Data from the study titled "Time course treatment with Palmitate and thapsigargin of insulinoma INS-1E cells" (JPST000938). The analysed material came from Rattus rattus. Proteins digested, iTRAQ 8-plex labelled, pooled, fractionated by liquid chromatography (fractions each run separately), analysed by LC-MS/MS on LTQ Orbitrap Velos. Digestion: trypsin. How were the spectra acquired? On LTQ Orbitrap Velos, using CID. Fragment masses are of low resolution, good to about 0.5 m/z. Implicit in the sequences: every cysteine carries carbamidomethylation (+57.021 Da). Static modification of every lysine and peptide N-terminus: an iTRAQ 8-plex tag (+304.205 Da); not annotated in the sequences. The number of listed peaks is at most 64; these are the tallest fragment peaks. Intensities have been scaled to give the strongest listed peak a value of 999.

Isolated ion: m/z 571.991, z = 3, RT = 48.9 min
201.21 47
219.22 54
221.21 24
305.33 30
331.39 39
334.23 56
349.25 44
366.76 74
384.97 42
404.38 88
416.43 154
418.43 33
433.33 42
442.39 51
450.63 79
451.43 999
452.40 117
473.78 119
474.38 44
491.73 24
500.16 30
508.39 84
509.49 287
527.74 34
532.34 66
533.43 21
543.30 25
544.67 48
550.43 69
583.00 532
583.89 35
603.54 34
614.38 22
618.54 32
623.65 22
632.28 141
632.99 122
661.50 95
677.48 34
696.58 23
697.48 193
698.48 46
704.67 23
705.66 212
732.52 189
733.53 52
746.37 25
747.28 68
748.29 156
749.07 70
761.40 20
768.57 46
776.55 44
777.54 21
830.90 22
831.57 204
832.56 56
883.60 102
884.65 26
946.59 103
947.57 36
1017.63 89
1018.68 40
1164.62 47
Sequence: VQEAVDAM(+15.99)VK (0.99)
Theoretical neutral mass: 1712.9592 Da
Matched intensity: 69%
Backbone bonds with an ion: 9 of 9
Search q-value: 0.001
Protein: Protein FAM136A (Fam136a, B0BN94)
Protein positions: 9-18
Identified fragments:
mz,ion
451.43,y1+
550.43,y2+
697.48,y3+
349.25,y3++
768.57,y4+
883.60,y5+
442.39,y5++
404.38,b1+
532.34,b2+
661.50,b3+
732.52,b4+
831.57,b5+
416.43,b5++
946.59,b6+
473.78,b6++
1017.63,b7+
509.49,b7++
1164.62,b8+
583.00,b8++
632.28,b9++
452.40,y1+ M+1
698.48,y3+ M+1
733.53,b4+ M+1
832.56,b5+ M+1
884.65,y5+ M+1
947.57,b6+ M+1
1018.68,b7+ M+1